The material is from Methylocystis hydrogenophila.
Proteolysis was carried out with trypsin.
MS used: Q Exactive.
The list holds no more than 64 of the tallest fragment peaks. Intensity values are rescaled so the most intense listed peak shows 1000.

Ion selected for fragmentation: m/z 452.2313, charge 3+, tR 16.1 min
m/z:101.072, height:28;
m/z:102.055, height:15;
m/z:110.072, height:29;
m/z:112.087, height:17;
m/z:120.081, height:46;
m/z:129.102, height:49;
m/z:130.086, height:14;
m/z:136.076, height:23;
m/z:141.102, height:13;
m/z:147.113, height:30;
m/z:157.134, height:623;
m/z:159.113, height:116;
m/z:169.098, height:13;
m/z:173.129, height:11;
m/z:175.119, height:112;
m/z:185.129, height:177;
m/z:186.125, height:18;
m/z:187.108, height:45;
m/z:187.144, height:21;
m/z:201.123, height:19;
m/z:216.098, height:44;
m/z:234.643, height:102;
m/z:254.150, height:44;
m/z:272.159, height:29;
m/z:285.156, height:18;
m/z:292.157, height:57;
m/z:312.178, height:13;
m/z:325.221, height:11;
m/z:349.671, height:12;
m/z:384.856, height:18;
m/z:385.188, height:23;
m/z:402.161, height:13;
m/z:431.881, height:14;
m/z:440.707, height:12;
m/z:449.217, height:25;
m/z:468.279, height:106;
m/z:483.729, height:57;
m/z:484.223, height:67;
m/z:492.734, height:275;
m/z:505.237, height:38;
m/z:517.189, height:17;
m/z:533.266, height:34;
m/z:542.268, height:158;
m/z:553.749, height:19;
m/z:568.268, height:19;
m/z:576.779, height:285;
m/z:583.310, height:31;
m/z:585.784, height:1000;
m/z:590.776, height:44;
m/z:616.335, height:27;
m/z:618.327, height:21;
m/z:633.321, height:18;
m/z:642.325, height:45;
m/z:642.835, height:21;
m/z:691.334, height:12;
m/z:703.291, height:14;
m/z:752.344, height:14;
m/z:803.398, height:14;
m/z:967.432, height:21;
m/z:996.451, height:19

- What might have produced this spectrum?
  ALSVSQADDHRR
Estimated probability: 99%

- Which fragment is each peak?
  Imm-Q = 101.072, Imm-H = 110.072, Imm-R-NH3 = 112.087, a2 = 157.134, int. SV-CO = 159.113, int. SV-H2O = 169.098, int. LS-CO = 173.129, y1 = 175.119, b2 = 185.129, int. SV = 187.108, int. LS = 201.123, int. SQ = 216.098, y3++ = 234.643, b3-H2O = 254.150, b3 = 272.159, y4++ = 292.157, y5++ = 349.671, y6++ = 385.188, int. SQAD = 402.161, y7-NH3++ = 440.707, y7++ = 449.217, y3 = 468.279, y8-H2O++ = 483.729, y8-NH3++ = 484.223, y8++ = 492.734, y9-H2O++ = 533.266, y9++ = 542.268, y10-H2O++ = 576.779, y4 = 583.310, y10++ = 585.784, y11-H2O++ = 633.321, y11++ = 642.325, y6-NH3 = 752.344, y8-NH3 = 967.432